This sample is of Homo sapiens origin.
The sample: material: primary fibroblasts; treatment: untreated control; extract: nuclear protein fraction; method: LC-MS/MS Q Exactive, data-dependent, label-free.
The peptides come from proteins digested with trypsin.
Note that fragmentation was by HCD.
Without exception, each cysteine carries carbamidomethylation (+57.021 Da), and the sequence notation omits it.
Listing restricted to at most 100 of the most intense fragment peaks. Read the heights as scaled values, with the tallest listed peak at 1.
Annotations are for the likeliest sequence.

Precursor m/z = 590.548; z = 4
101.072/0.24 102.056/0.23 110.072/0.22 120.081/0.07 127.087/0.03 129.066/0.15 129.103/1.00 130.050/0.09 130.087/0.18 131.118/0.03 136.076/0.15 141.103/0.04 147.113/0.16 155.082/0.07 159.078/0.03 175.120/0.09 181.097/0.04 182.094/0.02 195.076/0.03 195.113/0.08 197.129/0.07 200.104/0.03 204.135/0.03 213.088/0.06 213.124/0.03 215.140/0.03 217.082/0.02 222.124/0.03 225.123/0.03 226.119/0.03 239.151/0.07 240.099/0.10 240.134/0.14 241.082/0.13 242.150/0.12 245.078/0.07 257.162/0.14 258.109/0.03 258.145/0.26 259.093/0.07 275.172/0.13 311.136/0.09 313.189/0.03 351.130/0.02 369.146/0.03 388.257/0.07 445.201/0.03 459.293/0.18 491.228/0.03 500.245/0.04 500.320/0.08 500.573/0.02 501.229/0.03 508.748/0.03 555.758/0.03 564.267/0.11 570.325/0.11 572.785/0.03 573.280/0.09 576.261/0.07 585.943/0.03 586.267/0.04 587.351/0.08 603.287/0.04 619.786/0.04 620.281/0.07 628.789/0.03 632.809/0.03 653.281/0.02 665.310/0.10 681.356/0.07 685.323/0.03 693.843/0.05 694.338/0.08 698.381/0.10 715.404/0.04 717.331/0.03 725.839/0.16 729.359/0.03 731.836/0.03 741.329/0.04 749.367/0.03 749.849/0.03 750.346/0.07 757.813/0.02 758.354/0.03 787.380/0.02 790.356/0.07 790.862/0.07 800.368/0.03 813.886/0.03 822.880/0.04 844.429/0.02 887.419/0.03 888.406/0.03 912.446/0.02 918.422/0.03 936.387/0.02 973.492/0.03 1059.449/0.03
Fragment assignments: 147.113 y1 +K; 275.172 y2 +Q; 388.257 y3 +L; 459.293 y4 +A; 587.351 y5 +Q; 715.404 y6 +Q; 973.492 y8 +EE; 257.162 b2 +KQ; 888.406 b7; 508.748 b8 2+ +K; 572.785 b9 2+ +Q; 693.843 b11 2+ +LE; 758.354 b12 2+ +E; 822.880 b13 2+ +E; 129.103 y1-H2O; 130.087 y1-NH3; 258.145 y2-NH3; 570.325 y5-NH3; 698.381 y6-NH3; 239.151 b2-H2O; 240.134 b2-NH3; 500.245 b8-NH3 2+; 564.267 b9-NH3 2+; 685.323 b11-NH3 2+; 749.367 b12-H2O 2+; 749.849 b12-NH3 2+; 813.886 b13-H2O 2+; 313.189 int(QAL); 101.072 Q immonium; 102.056 E immonium; 694.338 b11 2+ 13C
Ranked matches:
1) KQAEDRCKQLEEEQQALQK: 99%
Molecular formula: C96H163N31O36S
Matched intensity: 50%
Bonds covered: 12 of 18
From protein: Tropomyosin beta chain (TPM2, P07951)
Location: 30-48
Species: Homo sapiens
Order taken from the database: K1-Q2, A3-C7, L10-E11